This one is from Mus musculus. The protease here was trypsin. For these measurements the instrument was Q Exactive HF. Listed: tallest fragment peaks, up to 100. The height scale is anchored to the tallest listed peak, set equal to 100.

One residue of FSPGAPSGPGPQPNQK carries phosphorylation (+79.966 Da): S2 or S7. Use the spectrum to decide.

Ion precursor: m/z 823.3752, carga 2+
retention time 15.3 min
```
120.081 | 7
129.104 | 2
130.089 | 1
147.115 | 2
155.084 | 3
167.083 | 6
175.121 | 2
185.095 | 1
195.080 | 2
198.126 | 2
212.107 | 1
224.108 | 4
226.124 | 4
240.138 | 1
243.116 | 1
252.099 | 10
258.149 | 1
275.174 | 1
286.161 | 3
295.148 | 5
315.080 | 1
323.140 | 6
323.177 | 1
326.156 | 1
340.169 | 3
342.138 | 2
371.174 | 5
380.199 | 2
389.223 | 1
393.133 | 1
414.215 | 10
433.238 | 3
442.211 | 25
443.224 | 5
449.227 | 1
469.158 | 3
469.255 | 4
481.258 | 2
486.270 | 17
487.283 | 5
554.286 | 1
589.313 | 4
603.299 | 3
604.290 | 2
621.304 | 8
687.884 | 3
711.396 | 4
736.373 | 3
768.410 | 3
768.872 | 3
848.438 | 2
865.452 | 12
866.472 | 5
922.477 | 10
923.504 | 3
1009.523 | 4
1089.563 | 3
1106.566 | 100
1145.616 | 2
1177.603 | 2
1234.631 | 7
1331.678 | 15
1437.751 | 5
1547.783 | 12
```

y11 at 1106.566, y13 at 1234.631 and y14 at 1331.678 can be explained by S2 but not by S7. The modification is located at S2, i.e. FS[+79.9663]PGAPSGPGPQPNQK.

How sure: confident
Ions assigned:
y11 1106.566
b5-H3PO4 442.211
y4 486.270
y14 1331.678
y8 865.452
y9 922.477
y13 1234.631
immonium F 120.081
internal PS-H2O 167.083
b4-H3PO4 371.174
y6 711.396
y10 1009.523
y12++ 589.313
y11-NH3 1089.563
y7 768.410
internal PG 155.084
y8++ 433.238
b4 469.158
y1-H2O 129.104
y12 1177.603
y1 147.115
y8-NH3 848.438
internal PGPQ 380.199
b2 315.080
y2-NH3 258.149
y2 275.174
internal PQP 323.177
y3 389.223
internal PN 212.107
internal PS 185.095
y1-NH3 130.089